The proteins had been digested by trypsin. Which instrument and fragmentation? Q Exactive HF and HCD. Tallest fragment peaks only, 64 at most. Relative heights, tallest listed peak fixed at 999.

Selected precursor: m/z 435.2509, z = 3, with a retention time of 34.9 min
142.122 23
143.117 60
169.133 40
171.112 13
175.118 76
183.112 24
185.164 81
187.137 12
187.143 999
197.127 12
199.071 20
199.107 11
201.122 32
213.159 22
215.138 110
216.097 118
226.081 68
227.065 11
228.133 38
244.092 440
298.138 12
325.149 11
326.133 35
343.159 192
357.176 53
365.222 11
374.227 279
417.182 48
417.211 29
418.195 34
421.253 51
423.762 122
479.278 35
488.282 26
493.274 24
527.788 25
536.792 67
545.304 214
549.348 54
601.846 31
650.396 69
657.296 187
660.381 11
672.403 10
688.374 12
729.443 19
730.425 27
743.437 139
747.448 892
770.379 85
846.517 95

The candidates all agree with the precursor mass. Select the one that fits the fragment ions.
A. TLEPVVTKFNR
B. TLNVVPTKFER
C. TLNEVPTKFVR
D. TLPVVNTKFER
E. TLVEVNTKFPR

It is C, TLNEVPTKFVR. Matching b and y ions: 4 for A, 5 for B, 12 for C, 4 for D and 4 for E.

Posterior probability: 0.99
Fragment assignments:
internal-PT-CO: 171.11
y1: 175.12
a2: 187.14
b2-H2O: 197.13
internal-PT: 199.11
b2: 215.14
internal-NE-CO: 216.10
internal-NE-H2O: 226.08
internal-LN: 228.13
internal-NE: 244.09
internal-NEV-H2O: 325.15
internal-NEV: 343.16
internal-LNE: 357.18
y6-H2O^2+: 365.22
y6^2+: 374.23
y3: 421.25
y7^2+: 423.76
y8-H2O^2+: 479.28
y8^2+: 488.28
y9-NH3^2+: 536.79
y9^2+: 545.30
y4: 549.35
y10^2+: 601.85
y5: 650.40
y6-H2O: 729.44
y6-NH3: 730.43
y6: 747.45
y7: 846.52